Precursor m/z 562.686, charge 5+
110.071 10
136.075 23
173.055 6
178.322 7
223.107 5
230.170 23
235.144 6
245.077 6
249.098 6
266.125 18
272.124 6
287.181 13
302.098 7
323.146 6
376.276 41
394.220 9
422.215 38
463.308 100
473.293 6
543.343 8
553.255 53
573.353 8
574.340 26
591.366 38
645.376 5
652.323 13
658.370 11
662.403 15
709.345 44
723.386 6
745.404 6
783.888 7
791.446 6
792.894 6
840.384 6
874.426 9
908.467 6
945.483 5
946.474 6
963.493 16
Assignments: immonium H at 110.071, immonium Y at 136.075, int GD at 173.055, whole tag at 230.170, int DE at 245.077, b2-NH3 at 249.098, b2 at 266.125, int VGD at 272.124, y3-H2O^2 at 287.181, int GDE at 302.098, b3 at 323.146, y1 at 376.276, a4 at 394.220, b4 at 422.215, y2 at 463.308, int K[+229.1629]D at 473.293, int GQK[+229.1629] at 543.343, b5 at 553.255, y3-H2O at 573.353, y3-NH3 at 574.340, y3 at 591.366, y4-NH3 at 645.376, b6 at 652.323, int GQK[+229.1629]D at 658.370, y4 at 662.403, b7 at 709.345, int K[+229.1629]DSY at 723.386, b13-H2O^2 at 783.888, y5 at 791.446, b13^2 at 792.894, b8 at 840.384, b14^2 at 874.426, y7-H2O at 945.483, y7-NH3 at 946.474, y7 at 963.493
Sequence: HQGVMVGMGQK[+229.1629]DSYVGDEAQSK[+229.1629] (very strong)
Mods: a TMT 6/10/11-plex tag on K11 and a TMT 6/10/11-plex tag on K22 | Monoisotopic mass: 2808.3940 Da | Backbone bonds with an ion: 15 of 21

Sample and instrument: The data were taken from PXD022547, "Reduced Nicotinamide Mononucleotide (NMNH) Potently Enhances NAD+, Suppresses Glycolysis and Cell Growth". The biological material was derived from Homo sapiens. Conditions of this sample: material: cultured cells. The protease here was trypsin. Note that the data were acquired on Orbitrap Fusion Lumos with HCD fragmentation.